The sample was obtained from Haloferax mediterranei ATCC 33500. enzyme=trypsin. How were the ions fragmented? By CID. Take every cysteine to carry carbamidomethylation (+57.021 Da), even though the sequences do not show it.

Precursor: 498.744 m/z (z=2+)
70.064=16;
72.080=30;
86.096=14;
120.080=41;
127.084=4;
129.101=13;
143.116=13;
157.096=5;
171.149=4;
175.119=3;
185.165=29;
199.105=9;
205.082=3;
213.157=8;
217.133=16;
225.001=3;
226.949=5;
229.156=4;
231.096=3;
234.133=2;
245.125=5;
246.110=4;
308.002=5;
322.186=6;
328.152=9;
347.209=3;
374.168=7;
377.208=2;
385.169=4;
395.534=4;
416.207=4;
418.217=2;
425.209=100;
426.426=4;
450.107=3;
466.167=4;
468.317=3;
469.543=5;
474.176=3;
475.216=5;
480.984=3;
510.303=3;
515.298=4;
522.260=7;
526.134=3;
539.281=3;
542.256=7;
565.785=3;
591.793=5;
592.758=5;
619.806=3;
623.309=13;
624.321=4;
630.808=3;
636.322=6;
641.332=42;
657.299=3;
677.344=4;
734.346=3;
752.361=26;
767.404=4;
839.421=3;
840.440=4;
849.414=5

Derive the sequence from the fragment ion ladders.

Precursor m/z = 498.744, charge = 2+, neutral mass = 995.473 Da.

y ions read from the C-terminal end; the starting point is water plus a proton (19.018):
y1 175.119: +156.101 = R
y2 322.186: +147.067 = F
y4 522.260: +200.074 = possibly A + E
y5 623.309: +101.049 = T
y6 752.361: +129.052 = E
y7 849.414: +97.053 = P
Final y -> MH+: 147.07 = F

b ladder as read from the N-terminus, with a proton (1.007) as the base:
b2 245.125: +244.118 = possibly F + P, or L/I + M
b3 374.168: +129.043 = E
b4 475.216: +101.048 = T

The steps fix FPET[200.074]FR, where a mass stands for residues that they leave open.

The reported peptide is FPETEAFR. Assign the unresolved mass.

The gap of 200.074 is EA, calculated 200.080.
The peptide's calculated mass is 995.471 Da.

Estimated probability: 99%
Peak labels: imm(P) 70.064 | imm(F) 120.080 | y1 175.119 | a2 217.133 | ET internal 231.096 | b2 245.125 | y2 322.186 | b3 374.168 | y7-H2O++ 416.207 | y7++ 425.209 | b4 475.216 | y4 522.260 | y5 623.309 | b6-H2O 657.299 | y6-H2O 734.346 | y6 752.361 | y7 849.414